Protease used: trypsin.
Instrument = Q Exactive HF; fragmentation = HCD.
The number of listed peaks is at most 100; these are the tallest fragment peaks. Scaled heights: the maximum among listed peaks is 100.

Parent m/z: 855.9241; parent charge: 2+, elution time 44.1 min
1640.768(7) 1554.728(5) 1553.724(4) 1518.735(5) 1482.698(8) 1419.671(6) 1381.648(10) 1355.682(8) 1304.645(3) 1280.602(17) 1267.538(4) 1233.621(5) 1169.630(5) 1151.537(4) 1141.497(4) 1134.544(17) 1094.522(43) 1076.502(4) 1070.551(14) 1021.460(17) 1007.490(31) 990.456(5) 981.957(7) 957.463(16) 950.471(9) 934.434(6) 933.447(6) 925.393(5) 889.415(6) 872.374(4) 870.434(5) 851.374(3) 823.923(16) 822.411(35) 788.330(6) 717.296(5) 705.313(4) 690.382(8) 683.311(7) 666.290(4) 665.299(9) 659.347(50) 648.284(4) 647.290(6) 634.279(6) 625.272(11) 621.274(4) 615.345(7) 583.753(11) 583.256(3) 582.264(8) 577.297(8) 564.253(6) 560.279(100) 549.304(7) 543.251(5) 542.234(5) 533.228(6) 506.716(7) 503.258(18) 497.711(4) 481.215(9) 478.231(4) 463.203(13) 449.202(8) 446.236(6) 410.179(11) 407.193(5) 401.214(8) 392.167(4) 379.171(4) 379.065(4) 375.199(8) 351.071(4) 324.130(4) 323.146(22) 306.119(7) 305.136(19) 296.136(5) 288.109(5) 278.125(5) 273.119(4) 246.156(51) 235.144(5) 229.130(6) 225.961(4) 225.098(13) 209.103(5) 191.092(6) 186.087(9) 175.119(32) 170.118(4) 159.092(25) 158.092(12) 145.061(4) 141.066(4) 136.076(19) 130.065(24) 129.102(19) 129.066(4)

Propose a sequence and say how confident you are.
KYDAVISGM(+15.99)DITPER
Estimated confidence: confident, 99%

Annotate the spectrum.
136.076 [Y immonium] | 158.092 [y_1-NH3] | 175.119 [y_1] | 401.214 [y_3] | 407.193 [b_3] | 449.202 [internal-YDAV] | 478.231 [b_4] | 549.304 [a_5] | 560.279 [b_5-NH3] | 577.297 [b_5] | 615.345 [y_5] | 690.382 [b_6] | 823.923 [p-CH4SO²⁺] | 870.434 [y_8-CH4SO] | 934.434 [y_8] | 957.463 [y_9-CH4SO] | 1021.460 [y_9] | 1070.551 [y_10-CH4SO] | 1134.544 [y_10] | 1233.621 [y_11] | 1304.645 [y_12] | 1355.682 [y_13-CH4SO] | 1419.671 [y_13] | 1518.735 [y_14-CH4SO]

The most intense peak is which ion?
The ion observed at m/z 560.279 is b_5-NH3. It represents the first 5 residues (KYDAV), charge 1+ after loss of ammonia.